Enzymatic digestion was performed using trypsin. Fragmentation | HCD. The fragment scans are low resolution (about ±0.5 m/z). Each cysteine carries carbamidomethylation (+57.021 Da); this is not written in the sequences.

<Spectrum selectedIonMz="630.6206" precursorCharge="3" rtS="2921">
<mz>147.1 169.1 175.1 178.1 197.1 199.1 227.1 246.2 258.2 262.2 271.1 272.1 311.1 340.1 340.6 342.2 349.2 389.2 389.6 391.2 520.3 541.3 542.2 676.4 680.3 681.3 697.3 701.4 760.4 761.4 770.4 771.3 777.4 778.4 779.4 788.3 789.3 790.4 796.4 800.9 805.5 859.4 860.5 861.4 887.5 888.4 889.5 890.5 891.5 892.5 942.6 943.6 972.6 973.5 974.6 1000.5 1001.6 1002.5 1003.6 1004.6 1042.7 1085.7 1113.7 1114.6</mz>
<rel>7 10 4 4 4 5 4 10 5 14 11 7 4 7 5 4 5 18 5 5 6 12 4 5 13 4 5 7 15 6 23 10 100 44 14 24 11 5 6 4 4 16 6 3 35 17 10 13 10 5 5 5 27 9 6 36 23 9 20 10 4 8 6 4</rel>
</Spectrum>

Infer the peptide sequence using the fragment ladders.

Precursor at m/z 630.6206 and 3+, hence neutral mass 1888.840 Da.

Reading from the C-terminal end, the y series starts at water plus a proton (19.018):
y1 175.1: +156.1 = R
y2 262.2: +87.1 = S
y3 391.2: +129.0 = E
y4 520.3: +129.1 = E
y5 680.3: +160.0 = C(+57.02)
y6 777.4: +97.1 = P
y8 1003.6: +226.2 = perhaps E + P, or L/I + L/I (order unknown)
Mass difference, last y ion to MH+: 886.2 = a gap, left open

Start at 1.007 (a proton) and follow the b series from the N-terminus:
b(n) 541.3: +540.3 = a gap, left open
b(n) 701.4: +160.1 = C(+57.02)
b(n) 788.3: +86.9 = S
b(n) 887.5: +99.2 = V
b(n) 1000.5: +113.0 = L/I
b(n) 1113.7: +113.2 = L/I

These steps get as far as <540.3>CSVLLPCEESR, leaving the gaps open. L = Leu or Ile.

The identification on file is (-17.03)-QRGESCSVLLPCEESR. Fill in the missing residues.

The gap of 540.3 is (-17.03)-QRGES, calculated 540.229.
Peptide mass: 1888.841 Da (calculated).

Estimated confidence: 0.99
What each peak is:
m/z 777.4: y6
m/z 778.4: y6 M+1
m/z 1000.5: b9
m/z 887.5: b8
m/z 788.3: b7
m/z 1001.6: b9 M+1
m/z 770.4: b7-H2O
m/z 1003.6: y8
m/z 389.2: y6++
m/z 888.4: b8 M+1
m/z 760.4: y6-NH3 or a7
m/z 262.2: y2
m/z 680.3: y5
m/z 541.3: b5
m/z 271.1: b5++
m/z 789.3: b7 M+1
m/z 1004.6: y8 M+1
m/z 771.3: b7-H2O M+1
m/z 701.4: b6
m/z 520.3: y4
m/z 1113.7: b10
m/z 391.2: y3
m/z 542.2: b5 M+1
m/z 681.3: y5 M+1
m/z 175.1: y1
m/z 1114.6: b10 M+1